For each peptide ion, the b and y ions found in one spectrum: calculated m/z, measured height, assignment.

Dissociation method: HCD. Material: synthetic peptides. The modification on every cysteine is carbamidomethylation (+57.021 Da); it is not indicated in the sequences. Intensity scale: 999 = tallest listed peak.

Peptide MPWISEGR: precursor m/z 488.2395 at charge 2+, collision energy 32
175.119 100 y1
229.101 70 b2
232.140 190 y2
361.183 50 y3
374.193 20 y6^2+
415.180 180 b3
422.719 749 y7^2+
448.215 629 y4
528.264 30 b4
561.299 909 y5
747.378 999 y6
844.431 549 y7

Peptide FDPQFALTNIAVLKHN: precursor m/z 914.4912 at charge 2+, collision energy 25
270.120 80 y2
398.215 50 y3
488.214 40 b4
511.299 60 y4
610.367 30 y5
635.282 60 b5
670.888 10 y12^2+
681.404 50 y6
706.320 60 b6
734.917 10 y13^2+
783.444 999 y14^2+
794.488 20 y7
819.404 50 b7
840.957 40 y15^2+
848.464 20 b15^2+
908.531 50 y8
920.451 20 b8
1009.579 90 y9
1034.494 10 b9
1122.663 70 y10
1147.578 20 b10
1193.700 100 y11
1218.615 10 b11
1317.684 20 b12
1340.769 60 y12
1430.768 10 b13

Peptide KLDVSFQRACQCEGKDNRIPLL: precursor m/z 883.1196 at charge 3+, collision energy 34
132.102 49 y1
242.186 131 b2
245.186 49 y2
342.239 262 y3
357.213 279 b3
455.323 33 y4
456.282 82 b4
484.798 16 y8^2+
611.424 49 y5
667.338 49 b11^2+
725.467 999 y6
747.353 49 b12^2+
811.874 49 b13^2+
840.494 164 y7
904.433 49 b15^2+
915.459 98 y15^2+
961.946 98 b16^2+
979.488 164 y16^2+
1018.967 49 b17^2+
1025.610 213 y9
1053.023 213 y17^2+
1096.539 655 y18^2+
1097.018 753 b18^2+
1146.073 541 y19^2+
1154.653 82 y10
1203.586 885 y20^2+
1260.128 393 y21^2+